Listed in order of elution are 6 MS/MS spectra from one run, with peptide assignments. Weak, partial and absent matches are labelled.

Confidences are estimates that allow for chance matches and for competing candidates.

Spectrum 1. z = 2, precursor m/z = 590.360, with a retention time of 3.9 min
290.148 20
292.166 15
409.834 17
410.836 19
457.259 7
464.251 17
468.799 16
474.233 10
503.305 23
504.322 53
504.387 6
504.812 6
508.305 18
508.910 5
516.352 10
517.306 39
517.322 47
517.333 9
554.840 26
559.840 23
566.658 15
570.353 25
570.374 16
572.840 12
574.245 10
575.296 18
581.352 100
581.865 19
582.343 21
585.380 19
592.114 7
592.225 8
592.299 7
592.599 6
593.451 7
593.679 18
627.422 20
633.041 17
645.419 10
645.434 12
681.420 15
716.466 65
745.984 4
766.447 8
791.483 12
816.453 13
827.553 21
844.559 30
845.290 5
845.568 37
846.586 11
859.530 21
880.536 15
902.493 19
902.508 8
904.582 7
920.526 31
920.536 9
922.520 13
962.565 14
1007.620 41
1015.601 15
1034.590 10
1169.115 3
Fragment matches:
y4 517.33
y5 645.43
y6 716.47
y7 844.56
y8 1007.62
y8++ 504.32
y9++ 554.84
b4 464.25
b7 791.48
b8 920.53
b9++ 517.31
y5-H2O 627.42
b8-H2O 902.51
b9-H2O 1015.60
b9-H2O++ 508.31
prec-H2O++ 581.35
internal YK 292.17
Top candidate: ATYKAKKEIK
Assignment confidence: almost certain
Close rivals: -
PTMs: none | Formula: C54H94N14O15 | Monoisotopic mass: 1178.7023 Da | Matched intensity: 43% | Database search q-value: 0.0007 | Source protein: Growth arrest-specific protein 2 (Gas2, P11862) | Protein positions: 305-314 | Neutral mass: 1178.705 Da

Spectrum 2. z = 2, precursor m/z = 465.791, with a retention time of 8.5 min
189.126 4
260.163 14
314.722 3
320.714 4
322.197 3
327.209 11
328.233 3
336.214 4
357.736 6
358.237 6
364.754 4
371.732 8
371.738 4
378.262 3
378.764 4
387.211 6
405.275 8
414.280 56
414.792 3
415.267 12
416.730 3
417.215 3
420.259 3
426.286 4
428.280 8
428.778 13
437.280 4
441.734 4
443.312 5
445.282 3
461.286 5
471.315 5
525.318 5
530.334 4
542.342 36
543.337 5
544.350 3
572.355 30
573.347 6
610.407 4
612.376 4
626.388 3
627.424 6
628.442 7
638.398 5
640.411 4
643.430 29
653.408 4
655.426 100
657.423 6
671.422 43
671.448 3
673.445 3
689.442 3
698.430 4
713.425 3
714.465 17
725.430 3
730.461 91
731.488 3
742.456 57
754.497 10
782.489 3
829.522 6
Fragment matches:
y2 189.13
y3 260.16
y6 643.43
y7 730.46
y8 829.52
y8++ 415.27
b5 572.36
b6 671.42
b6++ 336.21
b7 742.46
b7++ 371.73
b8++ 428.28
y6-NH3 626.39
y7-NH3 713.43
b6-H2O 653.41
b6-H2O++ 327.21
b7-NH3 725.43
a7 714.47
Top candidate: TVSRKVALG
Assignment confidence: almost certain
Close rivals: -
PTMs: none | Formula: C40H75N13O12 | Monoisotopic mass: 929.5658 Da | Matched intensity: 47% | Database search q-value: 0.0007 | Source protein: Collagen alpha-1(VI) chain (Col6a1, Q04857) | Protein positions: 1017-1025 | Neutral mass: 929.567 Da

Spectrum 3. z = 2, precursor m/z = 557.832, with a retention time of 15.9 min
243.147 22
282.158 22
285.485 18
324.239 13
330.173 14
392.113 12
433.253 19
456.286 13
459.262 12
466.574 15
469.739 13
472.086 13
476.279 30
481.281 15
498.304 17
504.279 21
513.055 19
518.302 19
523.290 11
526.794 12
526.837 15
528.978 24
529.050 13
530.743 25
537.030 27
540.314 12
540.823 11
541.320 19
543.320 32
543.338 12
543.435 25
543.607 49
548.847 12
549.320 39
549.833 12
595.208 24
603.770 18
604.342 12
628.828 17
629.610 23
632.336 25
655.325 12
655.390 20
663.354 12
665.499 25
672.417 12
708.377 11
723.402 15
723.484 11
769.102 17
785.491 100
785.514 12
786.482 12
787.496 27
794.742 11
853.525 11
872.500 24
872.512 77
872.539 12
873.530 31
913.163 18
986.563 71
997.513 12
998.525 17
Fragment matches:
y4 476.28
y7 785.49
y8 872.51
y9 986.56
b2 243.15
b3 330.17
b5 540.31
b9++ 498.30
y4-NH3 459.26
b5-NH3 523.29
b8-NH3++ 433.25
prec-NH3++ 549.32
Top candidate: KNSPLVSRLT
Assignment confidence: almost certain
Close rivals: -
PTMs: none | Formula: C48H87N15O15 | Monoisotopic mass: 1113.6506 Da | Matched intensity: 32% | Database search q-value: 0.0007 | Source protein: Malate dehydrogenase, mitochondrial (Mdh2, P08249) | Protein positions: 45-54 | Neutral mass: 1113.649 Da

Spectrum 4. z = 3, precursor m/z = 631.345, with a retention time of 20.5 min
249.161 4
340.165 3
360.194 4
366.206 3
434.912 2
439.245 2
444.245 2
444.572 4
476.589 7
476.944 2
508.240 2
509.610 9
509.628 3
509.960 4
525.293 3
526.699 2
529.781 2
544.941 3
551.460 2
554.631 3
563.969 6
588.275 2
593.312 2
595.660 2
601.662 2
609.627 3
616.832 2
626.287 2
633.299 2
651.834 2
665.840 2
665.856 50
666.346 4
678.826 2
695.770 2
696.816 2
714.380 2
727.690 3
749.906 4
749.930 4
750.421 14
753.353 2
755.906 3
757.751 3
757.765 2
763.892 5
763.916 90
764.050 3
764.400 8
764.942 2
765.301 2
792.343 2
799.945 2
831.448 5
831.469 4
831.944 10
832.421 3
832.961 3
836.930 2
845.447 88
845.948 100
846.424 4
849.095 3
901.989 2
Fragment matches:
y3 366.21
b13++ 665.86
b14++ 714.38
b15++ 763.92
b16++ 845.45
b17++ 901.99
b4-NH3 439.25
b11-NH3++ 593.31
b16-NH3++ 836.93
internal PVY 360.19
b16++ M+1 845.95
Top candidate: RKGNYAERVGAGAPVYLA
Assignment confidence: highly likely
Close rivals: -
PTMs: none | Formula: C84H134N26O24 | Monoisotopic mass: 1891.0064 Da | Matched intensity: 65% | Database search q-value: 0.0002 | Source protein: Histone H2A.J (H2aj, Q8R1M2) | Protein positions: 36-53 | Neutral mass: 1891.013 Da

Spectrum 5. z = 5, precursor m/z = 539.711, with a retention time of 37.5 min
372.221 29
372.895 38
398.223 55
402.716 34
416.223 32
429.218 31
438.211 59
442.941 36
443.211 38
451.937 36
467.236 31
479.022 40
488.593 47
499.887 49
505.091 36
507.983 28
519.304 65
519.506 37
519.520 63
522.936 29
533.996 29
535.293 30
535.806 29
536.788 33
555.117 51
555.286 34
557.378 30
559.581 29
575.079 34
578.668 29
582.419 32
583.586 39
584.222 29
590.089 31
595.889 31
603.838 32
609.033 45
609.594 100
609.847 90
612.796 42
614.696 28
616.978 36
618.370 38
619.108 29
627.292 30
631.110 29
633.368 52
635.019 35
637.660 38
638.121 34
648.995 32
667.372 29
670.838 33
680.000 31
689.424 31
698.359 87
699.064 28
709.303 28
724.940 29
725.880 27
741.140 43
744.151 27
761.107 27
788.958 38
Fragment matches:
y5 557.38
y16+++ 633.37
b3 398.22
b6 698.36
Top candidate: FIHGKDVFEAFYKKDLAKRLLVG
Assignment confidence: about even
Close rivals: -
Neutral mass: 2693.519 Da

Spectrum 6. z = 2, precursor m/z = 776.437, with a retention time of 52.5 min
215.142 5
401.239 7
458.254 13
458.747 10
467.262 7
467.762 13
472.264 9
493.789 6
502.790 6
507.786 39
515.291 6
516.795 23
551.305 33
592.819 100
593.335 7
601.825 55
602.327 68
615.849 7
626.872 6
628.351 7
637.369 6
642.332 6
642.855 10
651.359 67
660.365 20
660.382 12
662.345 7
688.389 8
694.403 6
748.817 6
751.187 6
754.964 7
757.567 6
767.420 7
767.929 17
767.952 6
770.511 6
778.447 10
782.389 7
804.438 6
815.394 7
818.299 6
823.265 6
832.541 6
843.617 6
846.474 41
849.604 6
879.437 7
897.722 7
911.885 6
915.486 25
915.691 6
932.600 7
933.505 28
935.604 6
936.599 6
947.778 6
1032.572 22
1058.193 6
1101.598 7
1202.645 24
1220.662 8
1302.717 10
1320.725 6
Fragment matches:
b5 515.29
b6 662.35
b8 846.47
b9 933.51
b9++ 467.26
b10 1032.57
b10++ 516.80
b12 1220.66
b13++ 660.37
y2-H2O 215.14
y7-H2O 688.39
b9-H2O 915.49
b9-H2O++ 458.25
b9-NH3++ 458.75
b10-H2O++ 507.79
b11-H2O 1101.60
b11-H2O++ 551.31
b12-H2O 1202.65
b12-H2O++ 601.83
b12-NH3++ 602.33
b13-NH3 1302.72
b13-H2O++ 651.36
prec-H2O++ 767.42
prec-NH3++ 767.93
internal STVL 401.24
Top candidate: ASLDKFLASVSTVLT
Assignment confidence: about even
Close rivals: ASLDKFIASVSTVLT - about even
The sequence fits with Ile and with Leu.
Neutral mass: 1550.859 Da

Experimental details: Organism of origin: Mus musculus. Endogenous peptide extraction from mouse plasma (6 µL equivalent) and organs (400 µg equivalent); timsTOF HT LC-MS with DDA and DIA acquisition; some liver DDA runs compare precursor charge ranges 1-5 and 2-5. Sample conditions: material: liver; extract: endogenous peptide extract. Enzyme: none (no digestion step). Analysis was carried out on timsTOF HT.